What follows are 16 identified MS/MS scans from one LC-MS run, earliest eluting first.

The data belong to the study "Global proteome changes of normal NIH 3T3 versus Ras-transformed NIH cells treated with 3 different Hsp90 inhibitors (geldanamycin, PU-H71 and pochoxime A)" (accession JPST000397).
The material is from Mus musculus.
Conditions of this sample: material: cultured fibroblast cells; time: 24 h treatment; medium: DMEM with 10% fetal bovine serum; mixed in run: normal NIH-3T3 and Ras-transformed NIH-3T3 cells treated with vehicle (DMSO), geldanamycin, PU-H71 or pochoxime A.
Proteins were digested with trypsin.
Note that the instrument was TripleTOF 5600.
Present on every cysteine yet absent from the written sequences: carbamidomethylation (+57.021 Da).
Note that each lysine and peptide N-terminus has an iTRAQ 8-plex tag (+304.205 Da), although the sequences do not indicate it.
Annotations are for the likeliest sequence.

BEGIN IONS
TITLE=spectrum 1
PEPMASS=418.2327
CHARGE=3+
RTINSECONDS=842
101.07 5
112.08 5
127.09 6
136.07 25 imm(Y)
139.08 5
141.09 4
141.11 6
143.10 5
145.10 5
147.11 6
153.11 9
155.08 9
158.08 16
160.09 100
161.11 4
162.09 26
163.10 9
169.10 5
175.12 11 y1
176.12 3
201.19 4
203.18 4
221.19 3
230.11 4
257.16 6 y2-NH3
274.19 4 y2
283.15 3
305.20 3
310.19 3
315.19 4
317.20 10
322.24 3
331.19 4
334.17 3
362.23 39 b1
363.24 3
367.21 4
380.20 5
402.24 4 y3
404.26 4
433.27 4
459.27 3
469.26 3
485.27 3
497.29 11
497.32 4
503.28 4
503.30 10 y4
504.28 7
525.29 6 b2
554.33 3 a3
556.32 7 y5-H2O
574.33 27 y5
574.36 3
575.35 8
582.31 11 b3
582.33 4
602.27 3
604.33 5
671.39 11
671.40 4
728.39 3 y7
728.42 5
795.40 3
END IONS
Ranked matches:
* GYGPATQVR 99%
Chemical formula: C48[13C]7H89N16[15N]O16
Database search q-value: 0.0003
Observed mass: 1251.676 Da

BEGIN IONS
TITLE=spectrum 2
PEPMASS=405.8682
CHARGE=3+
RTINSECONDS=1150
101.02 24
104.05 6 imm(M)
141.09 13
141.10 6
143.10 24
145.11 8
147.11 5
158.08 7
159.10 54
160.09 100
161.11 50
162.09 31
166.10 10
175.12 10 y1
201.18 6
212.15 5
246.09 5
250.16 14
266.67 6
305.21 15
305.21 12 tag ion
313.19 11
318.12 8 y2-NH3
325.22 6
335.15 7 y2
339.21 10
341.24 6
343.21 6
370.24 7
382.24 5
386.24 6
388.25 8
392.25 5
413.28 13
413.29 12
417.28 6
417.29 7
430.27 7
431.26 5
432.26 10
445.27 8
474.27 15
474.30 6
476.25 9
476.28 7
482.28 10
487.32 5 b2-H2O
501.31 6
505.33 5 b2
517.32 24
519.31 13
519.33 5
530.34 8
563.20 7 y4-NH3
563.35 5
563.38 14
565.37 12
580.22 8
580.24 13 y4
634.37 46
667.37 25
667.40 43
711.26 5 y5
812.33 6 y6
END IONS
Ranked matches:
* VTMNMCR 90%
Chemical formula: C41[13C]7H86N15[15N]O14S3
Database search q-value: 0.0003
Observed mass: 1214.583 Da

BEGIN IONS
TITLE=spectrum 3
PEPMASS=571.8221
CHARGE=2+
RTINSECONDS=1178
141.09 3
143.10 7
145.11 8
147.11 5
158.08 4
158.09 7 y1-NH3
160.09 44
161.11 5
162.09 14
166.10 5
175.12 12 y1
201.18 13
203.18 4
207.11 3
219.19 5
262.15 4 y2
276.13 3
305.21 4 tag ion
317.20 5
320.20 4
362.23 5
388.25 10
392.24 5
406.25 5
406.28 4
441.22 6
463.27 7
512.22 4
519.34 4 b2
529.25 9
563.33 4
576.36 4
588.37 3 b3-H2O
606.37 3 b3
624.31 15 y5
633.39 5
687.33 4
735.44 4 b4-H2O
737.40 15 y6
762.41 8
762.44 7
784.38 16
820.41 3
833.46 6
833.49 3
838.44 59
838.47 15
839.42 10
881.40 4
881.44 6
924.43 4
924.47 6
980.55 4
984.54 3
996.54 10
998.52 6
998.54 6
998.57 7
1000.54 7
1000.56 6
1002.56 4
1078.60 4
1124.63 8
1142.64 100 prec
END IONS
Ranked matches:
* TISFQSR 90%
Chemical formula: C43[13C]7H83N14[15N]O15
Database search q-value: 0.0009
Observed mass: 1141.630 Da

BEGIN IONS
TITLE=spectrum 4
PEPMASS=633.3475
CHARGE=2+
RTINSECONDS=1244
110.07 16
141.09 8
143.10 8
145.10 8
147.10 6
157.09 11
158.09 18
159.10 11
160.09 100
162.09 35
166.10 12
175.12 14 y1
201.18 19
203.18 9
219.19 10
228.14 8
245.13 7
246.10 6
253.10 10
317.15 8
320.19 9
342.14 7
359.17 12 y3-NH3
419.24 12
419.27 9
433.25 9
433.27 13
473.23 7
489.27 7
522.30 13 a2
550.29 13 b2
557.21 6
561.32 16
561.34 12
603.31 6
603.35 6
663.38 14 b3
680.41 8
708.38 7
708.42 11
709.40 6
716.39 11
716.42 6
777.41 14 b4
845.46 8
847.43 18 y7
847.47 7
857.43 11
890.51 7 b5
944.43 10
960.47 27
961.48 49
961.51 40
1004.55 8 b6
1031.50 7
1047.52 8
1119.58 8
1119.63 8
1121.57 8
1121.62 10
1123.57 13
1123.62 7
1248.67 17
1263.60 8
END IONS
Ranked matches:
* NMININSR 90%
Chemical formula: C45[13C]7H92N17[15N]O16S
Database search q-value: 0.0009
Observed mass: 1264.680 Da

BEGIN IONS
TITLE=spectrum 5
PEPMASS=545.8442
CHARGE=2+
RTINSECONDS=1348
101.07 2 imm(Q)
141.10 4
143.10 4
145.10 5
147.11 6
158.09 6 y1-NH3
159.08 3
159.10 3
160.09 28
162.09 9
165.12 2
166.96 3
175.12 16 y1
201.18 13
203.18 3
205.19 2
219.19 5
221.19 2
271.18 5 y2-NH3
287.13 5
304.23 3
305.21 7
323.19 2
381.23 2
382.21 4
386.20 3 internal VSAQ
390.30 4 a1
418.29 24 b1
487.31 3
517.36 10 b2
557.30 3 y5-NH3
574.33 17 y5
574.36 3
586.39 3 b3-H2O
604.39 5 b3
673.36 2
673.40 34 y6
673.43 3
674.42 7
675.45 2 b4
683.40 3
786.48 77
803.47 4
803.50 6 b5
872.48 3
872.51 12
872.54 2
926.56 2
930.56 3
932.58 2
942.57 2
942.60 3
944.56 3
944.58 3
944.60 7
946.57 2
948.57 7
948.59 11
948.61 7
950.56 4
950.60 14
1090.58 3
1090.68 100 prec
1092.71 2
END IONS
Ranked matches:
* LVSAQIR 99%
Chemical formula: C41[13C]7H87N14[15N]O13
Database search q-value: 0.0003
Observed mass: 1089.674 Da

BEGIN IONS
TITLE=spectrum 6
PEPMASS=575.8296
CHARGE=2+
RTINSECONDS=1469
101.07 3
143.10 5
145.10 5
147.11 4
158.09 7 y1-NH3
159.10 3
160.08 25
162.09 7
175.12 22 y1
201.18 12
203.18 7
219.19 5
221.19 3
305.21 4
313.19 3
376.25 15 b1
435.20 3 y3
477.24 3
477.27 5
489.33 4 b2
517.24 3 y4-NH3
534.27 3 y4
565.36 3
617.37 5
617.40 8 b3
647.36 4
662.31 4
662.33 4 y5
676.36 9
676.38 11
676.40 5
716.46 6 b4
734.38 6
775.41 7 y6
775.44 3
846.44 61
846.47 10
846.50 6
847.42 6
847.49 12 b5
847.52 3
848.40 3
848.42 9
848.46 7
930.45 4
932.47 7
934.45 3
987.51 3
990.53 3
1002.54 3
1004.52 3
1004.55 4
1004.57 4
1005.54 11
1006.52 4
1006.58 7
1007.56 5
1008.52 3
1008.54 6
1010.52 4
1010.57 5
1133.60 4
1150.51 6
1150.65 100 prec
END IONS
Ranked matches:
* ALQVMER 99%
Chemical formula: C42[13C]7H87N14[15N]O14S
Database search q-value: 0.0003
Observed mass: 1149.645 Da

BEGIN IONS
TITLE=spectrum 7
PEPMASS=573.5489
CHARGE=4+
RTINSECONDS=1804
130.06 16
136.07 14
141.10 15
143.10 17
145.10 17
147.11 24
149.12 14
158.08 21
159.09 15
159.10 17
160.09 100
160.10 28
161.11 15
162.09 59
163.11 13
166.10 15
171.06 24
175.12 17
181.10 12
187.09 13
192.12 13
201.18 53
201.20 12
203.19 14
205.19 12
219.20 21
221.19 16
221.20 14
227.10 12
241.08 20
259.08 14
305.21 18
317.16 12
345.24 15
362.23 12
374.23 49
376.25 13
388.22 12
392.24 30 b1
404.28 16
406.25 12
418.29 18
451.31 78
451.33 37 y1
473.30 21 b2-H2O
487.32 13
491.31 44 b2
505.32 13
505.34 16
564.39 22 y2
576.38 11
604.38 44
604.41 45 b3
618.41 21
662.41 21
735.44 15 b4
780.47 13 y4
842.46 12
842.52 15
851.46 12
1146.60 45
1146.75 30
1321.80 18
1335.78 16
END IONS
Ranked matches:
* SVLMDSSTQEEESIK 99%
Chemical formula: C82[13C]14H163N23[15N]2O36S
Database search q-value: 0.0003
Observed mass: 2290.166 Da

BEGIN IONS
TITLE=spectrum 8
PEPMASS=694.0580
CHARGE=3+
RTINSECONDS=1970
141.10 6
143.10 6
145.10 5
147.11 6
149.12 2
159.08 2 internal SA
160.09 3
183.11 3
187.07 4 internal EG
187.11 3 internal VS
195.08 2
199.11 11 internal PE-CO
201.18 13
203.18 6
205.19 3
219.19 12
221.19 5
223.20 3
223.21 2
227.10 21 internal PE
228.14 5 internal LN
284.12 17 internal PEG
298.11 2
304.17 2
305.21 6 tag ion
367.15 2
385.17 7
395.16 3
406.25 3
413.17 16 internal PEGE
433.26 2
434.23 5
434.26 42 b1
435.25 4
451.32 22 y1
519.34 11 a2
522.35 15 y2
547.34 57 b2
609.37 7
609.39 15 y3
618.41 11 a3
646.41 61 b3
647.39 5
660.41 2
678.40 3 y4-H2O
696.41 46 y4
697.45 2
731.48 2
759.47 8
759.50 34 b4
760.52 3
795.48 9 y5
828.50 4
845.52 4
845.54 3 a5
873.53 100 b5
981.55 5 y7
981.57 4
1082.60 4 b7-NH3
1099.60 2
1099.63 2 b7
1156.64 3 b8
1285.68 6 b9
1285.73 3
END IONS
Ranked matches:
* ELVLNPEGEVSSAK 99%
Chemical formula: C77[13C]14H154N22[15N]2O30
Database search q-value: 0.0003
Observed mass: 2079.152 Da

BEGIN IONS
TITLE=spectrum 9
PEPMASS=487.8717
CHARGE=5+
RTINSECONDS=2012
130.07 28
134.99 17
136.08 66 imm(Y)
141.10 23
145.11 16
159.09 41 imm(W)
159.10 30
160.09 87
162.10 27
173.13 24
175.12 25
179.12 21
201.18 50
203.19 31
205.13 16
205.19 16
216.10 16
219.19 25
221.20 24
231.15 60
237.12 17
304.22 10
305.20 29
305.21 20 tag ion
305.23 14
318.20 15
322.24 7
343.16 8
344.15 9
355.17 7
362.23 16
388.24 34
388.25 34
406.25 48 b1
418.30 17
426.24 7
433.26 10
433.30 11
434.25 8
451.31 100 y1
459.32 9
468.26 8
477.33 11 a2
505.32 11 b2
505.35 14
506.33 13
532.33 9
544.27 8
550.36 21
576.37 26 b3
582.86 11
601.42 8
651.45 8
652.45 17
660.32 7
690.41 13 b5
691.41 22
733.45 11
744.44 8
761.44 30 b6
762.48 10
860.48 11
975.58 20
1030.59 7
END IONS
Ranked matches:
* TVAGGAWTYNTTSAVTVK 90%
Chemical formula: C95[13C]14H175N27[15N]2O33
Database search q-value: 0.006
Observed mass: 2434.322 Da

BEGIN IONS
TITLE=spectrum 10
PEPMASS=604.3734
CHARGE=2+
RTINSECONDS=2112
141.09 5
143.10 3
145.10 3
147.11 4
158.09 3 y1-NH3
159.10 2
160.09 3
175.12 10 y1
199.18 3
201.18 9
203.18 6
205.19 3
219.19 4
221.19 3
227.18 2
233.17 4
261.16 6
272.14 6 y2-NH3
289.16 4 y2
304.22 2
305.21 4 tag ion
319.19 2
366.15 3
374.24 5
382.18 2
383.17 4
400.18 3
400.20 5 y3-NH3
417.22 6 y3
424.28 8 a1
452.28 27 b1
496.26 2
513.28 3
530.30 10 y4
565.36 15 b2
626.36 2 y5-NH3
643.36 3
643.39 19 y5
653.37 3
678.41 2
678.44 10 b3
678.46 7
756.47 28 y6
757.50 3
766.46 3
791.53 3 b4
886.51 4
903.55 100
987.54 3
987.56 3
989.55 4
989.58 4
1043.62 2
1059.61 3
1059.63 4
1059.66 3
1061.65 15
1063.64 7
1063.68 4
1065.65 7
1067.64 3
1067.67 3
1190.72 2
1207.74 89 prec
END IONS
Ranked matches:
* FILIQNR 99%
Chemical formula: C49[13C]7H94N15[15N]O13
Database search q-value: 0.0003
Observed mass: 1206.732 Da

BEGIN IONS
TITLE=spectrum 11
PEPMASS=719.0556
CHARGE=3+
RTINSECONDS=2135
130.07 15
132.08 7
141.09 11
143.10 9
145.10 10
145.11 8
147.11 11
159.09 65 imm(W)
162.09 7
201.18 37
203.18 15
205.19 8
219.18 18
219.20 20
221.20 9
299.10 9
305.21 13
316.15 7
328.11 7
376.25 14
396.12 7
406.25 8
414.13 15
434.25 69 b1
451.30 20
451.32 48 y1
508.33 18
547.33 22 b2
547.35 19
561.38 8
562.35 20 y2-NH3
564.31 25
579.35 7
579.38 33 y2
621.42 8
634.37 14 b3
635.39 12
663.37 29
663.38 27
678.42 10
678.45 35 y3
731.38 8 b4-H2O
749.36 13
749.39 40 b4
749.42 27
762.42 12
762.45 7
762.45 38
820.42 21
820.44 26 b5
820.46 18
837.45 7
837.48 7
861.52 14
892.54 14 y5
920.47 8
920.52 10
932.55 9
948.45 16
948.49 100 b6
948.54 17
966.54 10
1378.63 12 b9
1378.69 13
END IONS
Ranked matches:
* EISDAQWEDVVQK 99%
Chemical formula: C81[13C]14H151N23[15N]2O31
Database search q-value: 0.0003
Observed mass: 2154.145 Da

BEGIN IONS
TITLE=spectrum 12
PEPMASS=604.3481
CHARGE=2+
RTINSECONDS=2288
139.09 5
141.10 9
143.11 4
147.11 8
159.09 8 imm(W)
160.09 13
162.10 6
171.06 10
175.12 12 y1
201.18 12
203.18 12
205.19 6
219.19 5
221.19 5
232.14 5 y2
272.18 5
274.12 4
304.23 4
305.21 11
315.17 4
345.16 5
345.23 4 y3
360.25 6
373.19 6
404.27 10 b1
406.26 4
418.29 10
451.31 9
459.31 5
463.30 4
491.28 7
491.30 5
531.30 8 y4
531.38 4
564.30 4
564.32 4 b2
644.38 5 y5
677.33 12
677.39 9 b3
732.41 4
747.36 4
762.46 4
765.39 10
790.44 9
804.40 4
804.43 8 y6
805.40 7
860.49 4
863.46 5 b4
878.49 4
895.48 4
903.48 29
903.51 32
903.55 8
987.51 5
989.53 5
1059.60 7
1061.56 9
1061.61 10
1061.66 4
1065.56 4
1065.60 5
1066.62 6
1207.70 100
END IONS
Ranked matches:
* VCLWIGR 90%
Chemical formula: C48[13C]7H90N15[15N]O12S
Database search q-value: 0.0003
Observed mass: 1206.682 Da

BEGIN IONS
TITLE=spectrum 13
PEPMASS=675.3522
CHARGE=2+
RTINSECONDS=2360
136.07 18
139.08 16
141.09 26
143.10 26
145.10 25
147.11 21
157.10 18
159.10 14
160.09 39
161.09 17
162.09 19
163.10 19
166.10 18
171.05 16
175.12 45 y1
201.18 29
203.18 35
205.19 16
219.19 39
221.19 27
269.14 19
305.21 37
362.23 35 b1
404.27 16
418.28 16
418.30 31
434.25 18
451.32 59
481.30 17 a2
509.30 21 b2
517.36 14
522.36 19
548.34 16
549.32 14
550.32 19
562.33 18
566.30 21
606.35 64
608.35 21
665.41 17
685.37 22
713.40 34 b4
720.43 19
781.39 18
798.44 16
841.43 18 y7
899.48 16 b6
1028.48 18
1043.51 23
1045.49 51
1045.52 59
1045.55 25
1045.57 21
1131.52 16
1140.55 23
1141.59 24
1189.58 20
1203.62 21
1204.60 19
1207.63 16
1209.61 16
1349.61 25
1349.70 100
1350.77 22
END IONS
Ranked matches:
* GFGFVSFER 90%
Chemical formula: C57[13C]7H92N15[15N]O16
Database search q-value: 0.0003
Observed mass: 1348.690 Da

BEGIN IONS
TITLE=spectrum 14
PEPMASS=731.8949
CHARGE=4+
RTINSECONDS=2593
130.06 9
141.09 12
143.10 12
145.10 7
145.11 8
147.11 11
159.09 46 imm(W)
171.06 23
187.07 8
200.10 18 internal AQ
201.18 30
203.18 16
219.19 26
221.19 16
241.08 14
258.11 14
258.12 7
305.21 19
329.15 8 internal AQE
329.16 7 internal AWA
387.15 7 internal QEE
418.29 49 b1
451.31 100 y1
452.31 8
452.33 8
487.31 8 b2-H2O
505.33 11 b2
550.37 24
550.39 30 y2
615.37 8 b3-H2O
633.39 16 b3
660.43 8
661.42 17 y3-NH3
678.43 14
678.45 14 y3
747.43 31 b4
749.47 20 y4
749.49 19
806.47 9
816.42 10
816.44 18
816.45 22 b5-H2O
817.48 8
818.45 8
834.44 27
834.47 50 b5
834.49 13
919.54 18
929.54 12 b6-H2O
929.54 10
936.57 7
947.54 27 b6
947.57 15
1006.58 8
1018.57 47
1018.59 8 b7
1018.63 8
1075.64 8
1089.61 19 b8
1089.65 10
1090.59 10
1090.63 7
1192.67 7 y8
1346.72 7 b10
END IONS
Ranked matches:
* LSQNSLAAQEEGSLGEAWAQVK 99%
Chemical formula: C113[13C]14H206N34[15N]2O42
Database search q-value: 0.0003
Observed mass: 2923.550 Da

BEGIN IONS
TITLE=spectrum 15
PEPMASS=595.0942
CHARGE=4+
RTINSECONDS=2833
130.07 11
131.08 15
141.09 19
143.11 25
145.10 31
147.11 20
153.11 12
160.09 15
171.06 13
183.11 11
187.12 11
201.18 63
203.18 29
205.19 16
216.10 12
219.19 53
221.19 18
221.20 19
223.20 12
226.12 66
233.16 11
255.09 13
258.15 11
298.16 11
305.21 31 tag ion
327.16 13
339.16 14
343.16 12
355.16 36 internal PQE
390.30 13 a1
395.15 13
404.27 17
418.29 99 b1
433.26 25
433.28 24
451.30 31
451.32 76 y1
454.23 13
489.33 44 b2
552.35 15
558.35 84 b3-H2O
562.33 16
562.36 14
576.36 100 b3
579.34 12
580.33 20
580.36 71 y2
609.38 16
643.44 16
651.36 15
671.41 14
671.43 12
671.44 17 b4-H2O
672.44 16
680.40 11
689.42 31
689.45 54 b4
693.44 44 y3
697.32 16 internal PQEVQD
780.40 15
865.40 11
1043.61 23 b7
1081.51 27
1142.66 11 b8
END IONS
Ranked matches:
* IASLPQEVQDVSLLEK 99%
Chemical formula: C92[13C]14H181N25[15N]2O33
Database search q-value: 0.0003
Observed mass: 2376.348 Da

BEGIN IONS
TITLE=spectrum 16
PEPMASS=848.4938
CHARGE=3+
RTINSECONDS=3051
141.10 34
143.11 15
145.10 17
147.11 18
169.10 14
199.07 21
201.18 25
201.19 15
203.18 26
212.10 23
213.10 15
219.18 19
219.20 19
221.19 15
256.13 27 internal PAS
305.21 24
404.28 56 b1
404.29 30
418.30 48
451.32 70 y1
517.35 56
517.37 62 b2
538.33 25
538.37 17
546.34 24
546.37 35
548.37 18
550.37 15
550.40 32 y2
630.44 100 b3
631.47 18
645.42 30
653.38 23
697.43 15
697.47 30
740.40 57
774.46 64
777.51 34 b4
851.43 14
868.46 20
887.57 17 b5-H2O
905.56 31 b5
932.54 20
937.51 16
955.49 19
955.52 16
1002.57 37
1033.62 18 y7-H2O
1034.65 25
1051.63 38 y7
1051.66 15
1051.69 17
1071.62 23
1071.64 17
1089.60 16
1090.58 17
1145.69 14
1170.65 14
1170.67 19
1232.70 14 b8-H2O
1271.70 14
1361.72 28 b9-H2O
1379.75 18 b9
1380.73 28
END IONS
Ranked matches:
* VLIFQEESEIPASVFVK 90%
Chemical formula: C105[13C]14H191N25[15N]2O33
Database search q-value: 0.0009
Observed mass: 2542.460 Da